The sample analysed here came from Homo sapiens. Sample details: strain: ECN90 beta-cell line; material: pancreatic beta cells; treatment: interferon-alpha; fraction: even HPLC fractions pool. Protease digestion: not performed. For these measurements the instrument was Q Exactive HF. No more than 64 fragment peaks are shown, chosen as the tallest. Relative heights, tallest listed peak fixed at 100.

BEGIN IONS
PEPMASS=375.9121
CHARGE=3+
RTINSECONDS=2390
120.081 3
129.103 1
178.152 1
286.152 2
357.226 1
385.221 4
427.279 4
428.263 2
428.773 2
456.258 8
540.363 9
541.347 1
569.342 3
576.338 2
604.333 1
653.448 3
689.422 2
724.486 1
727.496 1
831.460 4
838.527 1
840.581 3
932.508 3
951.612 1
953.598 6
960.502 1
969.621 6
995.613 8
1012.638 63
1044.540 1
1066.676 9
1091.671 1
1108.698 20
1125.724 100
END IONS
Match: REVALLRRL - 99%
Precursor error: +0.2 ppm; Share of listed intensity explained: 53%; Bond coverage: 6 of 8
Peak labels: 840.581 [y7], 969.621 [y8], 286.152 [b2], 385.221 [b3], 456.258 [b4], 569.342 [b5], 838.527 [b7], 427.279 [y3-NH3], 540.363 [y4-NH3], 653.448 [y5-NH3], 724.486 [y6-NH3], 951.612 [y8-H2O], 357.226 [a3], 428.263 [a4], 541.347 [a5], 1125.724 [precursor]